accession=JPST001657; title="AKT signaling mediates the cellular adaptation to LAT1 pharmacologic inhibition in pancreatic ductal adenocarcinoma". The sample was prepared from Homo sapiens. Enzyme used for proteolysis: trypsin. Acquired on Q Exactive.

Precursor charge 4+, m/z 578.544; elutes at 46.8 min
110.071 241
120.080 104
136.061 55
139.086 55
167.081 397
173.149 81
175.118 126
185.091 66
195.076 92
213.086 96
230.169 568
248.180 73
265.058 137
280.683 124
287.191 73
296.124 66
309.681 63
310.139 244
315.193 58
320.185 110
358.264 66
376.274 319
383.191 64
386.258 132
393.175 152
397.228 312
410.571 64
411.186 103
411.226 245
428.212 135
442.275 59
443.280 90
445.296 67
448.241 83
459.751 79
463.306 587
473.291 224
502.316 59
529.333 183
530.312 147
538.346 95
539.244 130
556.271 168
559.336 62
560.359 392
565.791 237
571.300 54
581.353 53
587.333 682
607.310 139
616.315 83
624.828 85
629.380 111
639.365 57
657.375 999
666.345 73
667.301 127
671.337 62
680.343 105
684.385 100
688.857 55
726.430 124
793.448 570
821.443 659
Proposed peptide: [TMT6plex]-GVGSGPHPPDTQQPS[Phospho]PSK[TMT6plex]
How sure: 99%
PTMs: a TMT 6/10/11-plex tag on the N-terminus, phosphorylation on S15 and a TMT 6/10/11-plex tag on K18 | Calculated mass: 2310.1411 Da | Share of listed intensity explained: 67% | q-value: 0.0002 | Protein match: Tensin-3 (TNS3, Q68CZ2) | Protein positions: 646-663 | Observed mass: 2310.147 Da
Fragment matches:
| m/z | ion |
|---|---|
| 376.274 | y1 |
| 463.306 | y2 |
| 560.359 | y3 |
| 280.683 | y3^2 |
| 287.191 | b1 |
| 386.258 | b2 |
| 443.280 | b3 |
| 530.312 | b4 |
| 587.333 | b5 |
| 684.385 | b6 |
| 821.443 | b7 |
| 411.226 | b7^2 |
| 459.751 | b8^2 |
| 565.791 | b10^2 |
| 616.315 | b11^2 |
| 680.343 | b12^2 |
| 445.296 | y2-18 |
| 629.380 | y4-98 |
| 315.193 | y4-98^2 |
| 726.430 | y5-98 |
| 607.310 | b11-18^2 |
| 671.337 | b12-18^2 |
| 358.264 | a2 |
| 502.316 | a4 |
| 559.336 | a5 |
| 793.448 | a7 |
| 167.081 | internal PS-18 |
| 185.091 | internal PS |
| 213.086 | internal PD |
| 265.058 | internal PS[Phospho] |
| 310.139 | internal PPD |
| 411.186 | internal PPDT |
| 539.244 | internal PPDTQ |
| 667.301 | internal PPDTQQ |
| 110.071 | imm(H) |
| 230.169 | tag ion |